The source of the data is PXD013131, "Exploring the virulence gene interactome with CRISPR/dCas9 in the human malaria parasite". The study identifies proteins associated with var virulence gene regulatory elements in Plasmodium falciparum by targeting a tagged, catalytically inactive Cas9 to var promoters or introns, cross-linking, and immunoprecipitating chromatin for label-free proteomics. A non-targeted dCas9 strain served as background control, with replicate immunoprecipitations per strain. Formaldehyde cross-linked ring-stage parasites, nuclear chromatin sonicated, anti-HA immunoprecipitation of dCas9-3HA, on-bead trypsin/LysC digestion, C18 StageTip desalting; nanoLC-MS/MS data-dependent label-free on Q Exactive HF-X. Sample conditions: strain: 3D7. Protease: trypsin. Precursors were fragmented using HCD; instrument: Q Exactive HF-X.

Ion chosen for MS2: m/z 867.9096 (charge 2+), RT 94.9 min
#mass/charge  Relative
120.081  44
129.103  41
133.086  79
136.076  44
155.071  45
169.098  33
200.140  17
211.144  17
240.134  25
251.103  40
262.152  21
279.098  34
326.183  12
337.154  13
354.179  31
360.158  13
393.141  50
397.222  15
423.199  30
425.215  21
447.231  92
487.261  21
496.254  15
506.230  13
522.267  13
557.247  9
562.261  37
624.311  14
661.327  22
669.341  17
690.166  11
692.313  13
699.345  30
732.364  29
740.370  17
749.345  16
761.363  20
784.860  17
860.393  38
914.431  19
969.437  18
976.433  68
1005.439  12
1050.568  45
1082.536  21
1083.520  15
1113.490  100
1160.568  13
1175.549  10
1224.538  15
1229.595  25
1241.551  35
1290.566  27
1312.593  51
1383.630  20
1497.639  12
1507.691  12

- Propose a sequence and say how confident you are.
  DYNIFLNDAFNNFK
Confidence in the match: confident, 99%

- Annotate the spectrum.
  b3 = 393.141, immonium F = 120.081, immonium Y = 136.076, y1-H2O = 129.103, a2 = 251.103, b2 = 279.098, y10 = 1229.595, y9 = 1082.536, y8 = 969.437, y5 = 669.341, y6 = 740.370, b6-NH3 = 749.345, y4 = 522.267, b4 = 506.230

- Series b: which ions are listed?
  b2, b3 and b4.

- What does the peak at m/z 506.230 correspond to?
  m/z 506.230 is labelled b4, which refers to the first 4 residues (DYNI), charge 1+.